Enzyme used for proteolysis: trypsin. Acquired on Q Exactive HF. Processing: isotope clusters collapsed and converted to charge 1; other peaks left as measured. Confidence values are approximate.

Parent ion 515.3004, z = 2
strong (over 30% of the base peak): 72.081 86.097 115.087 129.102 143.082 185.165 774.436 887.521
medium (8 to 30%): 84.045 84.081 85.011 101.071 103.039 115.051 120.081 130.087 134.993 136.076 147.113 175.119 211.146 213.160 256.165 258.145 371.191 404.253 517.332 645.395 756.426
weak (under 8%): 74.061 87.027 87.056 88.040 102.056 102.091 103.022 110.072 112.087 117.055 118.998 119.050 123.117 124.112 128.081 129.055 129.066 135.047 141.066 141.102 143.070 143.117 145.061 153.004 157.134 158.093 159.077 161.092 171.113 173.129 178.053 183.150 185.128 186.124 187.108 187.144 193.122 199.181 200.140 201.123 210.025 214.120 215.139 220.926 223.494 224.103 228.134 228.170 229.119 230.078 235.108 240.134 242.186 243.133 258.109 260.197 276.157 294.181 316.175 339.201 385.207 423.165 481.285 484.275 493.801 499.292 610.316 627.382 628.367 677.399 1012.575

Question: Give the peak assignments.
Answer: 86.097 (imm L/I); 115.087 (a1); 143.082 (b1); 774.436 (y6); 129.102 (y1-H2O); 72.081 (imm V); 887.521 (y7); 147.113 (y1); 84.081 (imm K-NH3); 130.087 (y1-NH3); 256.165 (b2); 756.426 (y6-H2O); 645.395 (y5); 371.191 (int IEQ); 517.332 (y4); 404.253 (y3); 258.145 (y2-H2O); 84.045 (imm E-H2O); 101.071 (imm Q); 243.133 (int IE); 276.157 (y2); 628.367 (y5-NH3); 215.139 (int IE-CO); 242.186 (int LK); 102.056 (imm E); 385.207 (b3); 258.109 (int EQ); 484.275 (int IEQL); 627.382 (y5-H2O); 228.170 (a2)

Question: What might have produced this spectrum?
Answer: [+43.0058]-VIEQLKEK
Confidence in the match: 85%

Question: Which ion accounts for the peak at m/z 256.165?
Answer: m/z 256.165 corresponds to b2, i.e. the first 2 residues (VI), charge 1+.

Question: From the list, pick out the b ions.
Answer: b1, b2 and b3.